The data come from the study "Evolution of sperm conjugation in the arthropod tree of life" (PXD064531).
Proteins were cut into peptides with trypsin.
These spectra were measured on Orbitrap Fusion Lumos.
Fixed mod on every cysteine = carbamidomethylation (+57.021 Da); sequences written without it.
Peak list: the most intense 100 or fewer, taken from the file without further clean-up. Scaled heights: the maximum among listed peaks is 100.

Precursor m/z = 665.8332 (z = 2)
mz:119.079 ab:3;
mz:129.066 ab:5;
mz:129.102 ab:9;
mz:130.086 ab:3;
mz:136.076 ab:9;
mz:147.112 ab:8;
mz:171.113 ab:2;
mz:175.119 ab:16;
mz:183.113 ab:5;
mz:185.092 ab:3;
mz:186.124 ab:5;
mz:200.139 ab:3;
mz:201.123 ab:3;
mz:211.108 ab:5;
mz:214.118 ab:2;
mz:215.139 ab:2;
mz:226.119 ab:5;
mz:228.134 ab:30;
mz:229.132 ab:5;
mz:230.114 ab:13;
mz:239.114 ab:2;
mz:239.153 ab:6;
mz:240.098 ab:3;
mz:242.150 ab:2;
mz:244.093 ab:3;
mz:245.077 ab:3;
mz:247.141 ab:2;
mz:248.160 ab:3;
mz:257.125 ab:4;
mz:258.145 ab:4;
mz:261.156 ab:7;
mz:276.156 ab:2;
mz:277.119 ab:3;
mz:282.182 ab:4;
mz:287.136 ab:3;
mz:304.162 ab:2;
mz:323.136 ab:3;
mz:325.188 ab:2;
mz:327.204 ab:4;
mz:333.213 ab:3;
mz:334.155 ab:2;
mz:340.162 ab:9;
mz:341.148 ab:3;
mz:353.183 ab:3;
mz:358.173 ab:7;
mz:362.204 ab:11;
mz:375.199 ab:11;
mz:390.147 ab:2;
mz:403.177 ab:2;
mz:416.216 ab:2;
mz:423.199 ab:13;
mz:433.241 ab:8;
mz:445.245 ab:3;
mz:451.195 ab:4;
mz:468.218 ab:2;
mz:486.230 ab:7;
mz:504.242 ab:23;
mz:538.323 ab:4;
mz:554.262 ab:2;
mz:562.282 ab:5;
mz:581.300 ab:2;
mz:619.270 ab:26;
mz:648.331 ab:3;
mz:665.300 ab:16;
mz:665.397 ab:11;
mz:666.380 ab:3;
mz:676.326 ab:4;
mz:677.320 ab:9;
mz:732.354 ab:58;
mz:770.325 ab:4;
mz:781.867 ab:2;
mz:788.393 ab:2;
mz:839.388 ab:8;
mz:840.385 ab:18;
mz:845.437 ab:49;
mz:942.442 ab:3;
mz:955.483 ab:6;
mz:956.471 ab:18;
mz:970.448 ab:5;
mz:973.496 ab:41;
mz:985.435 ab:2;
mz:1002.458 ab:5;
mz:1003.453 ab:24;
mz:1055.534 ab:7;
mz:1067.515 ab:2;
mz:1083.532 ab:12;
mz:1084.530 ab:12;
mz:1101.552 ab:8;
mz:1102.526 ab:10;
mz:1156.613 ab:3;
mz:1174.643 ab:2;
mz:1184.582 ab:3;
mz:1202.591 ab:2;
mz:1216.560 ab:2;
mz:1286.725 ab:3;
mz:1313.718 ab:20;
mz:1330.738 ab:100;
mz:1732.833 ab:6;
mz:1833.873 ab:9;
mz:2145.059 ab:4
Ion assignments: y1 = 175.119; y2 = 304.162; y3 = 375.199; y4 = 504.242; y5 = 619.270; y6 = 732.354; y7 = 845.437; y8 = 973.496; y9 = 1101.552; b2 = 129.066; b3 = 230.114; b4 = 358.173; b5 = 486.230; b9 = 956.471; y2-NH3 = 287.136; y8-H2O = 955.483; y10-H2O = 1184.582; b4-H2O = 340.162; b4-NH3 = 341.148; b5-H2O = 468.218; b6-H2O = 581.300; QI internal = 242.150; DE internal = 245.077; QQ internal = 257.125
Potential peptides: {"GATQQIIDEAER": "very strong, 99%"}
Modifications: none; Precursor mass error: -0.5 ppm; Intensity explained: 38%; Cleavages seen: 10 of 11; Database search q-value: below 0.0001; Stretches of unproven order: G1-A2
Further peaks fit a co-eluting peptide: INVYYNEATGGK (2+), giving y1 = 147.112; b2 = 228.134; y3 = 261.156; b3 = 327.204; y4 = 362.204; y5 = 433.241; y6 = 562.282; y7 = 676.326; y8 = 839.388; y9 = 1002.458